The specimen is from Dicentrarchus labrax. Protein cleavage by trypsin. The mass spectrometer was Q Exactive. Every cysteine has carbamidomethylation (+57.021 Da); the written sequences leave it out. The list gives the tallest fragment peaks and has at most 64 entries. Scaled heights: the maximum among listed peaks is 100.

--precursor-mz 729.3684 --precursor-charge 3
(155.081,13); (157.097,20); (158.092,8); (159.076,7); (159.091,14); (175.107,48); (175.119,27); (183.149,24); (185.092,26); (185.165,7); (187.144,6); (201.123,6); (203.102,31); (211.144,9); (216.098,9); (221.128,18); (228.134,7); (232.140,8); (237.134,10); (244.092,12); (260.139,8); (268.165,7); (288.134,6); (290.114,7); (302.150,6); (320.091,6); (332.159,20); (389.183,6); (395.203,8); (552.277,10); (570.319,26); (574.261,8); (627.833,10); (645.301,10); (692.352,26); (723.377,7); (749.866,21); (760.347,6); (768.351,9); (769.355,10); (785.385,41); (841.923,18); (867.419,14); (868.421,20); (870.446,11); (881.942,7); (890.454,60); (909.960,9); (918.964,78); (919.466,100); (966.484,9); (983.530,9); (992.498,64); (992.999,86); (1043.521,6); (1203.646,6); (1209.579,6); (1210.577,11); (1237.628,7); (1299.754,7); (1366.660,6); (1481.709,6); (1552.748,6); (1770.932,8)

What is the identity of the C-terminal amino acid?
Arginine, i.e. R.

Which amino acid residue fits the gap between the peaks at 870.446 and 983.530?
The separation is 113.084, consistent with leucine or isoleucine (L/I) at residue mass 113.084.

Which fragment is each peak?
175.119 is y1, 232.140 is y2, 395.203 is y3, 723.377 is y6, 870.446 is y7, 983.530 is y8, 570.319 is y9++, 627.833 is y10++, 692.352 is y11++, 749.866 is y12++, 785.385 is y13++, 841.923 is y14++, 890.454 is y15++, 918.964 is y16++, 992.498 is y17++, 203.102 is b2, 158.092 is y1-NH3, 1237.628 is y10-NH3, 1481.709 is y12-NH3, 1552.748 is y13-NH3, 881.942 is y15-NH3++, 909.960 is y16-H2O++, 185.092 is b2-H2O, 332.159 is b3-H2O, 389.183 is b4-H2O, 175.107 is a2, 155.081 is internal GP, 183.149 is internal PL-CO, 211.144 is internal PL, 216.098 is internal TN, 228.134 is internal NL, 268.165 is internal GPL, 302.150 is internal FGP, 919.466 is y16++ isotope, 992.999 is y17++ isotope

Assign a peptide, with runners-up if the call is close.
TTFGPLADEDRIFTNLYGR, high

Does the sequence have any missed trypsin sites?
Total missed: 1 (after R11).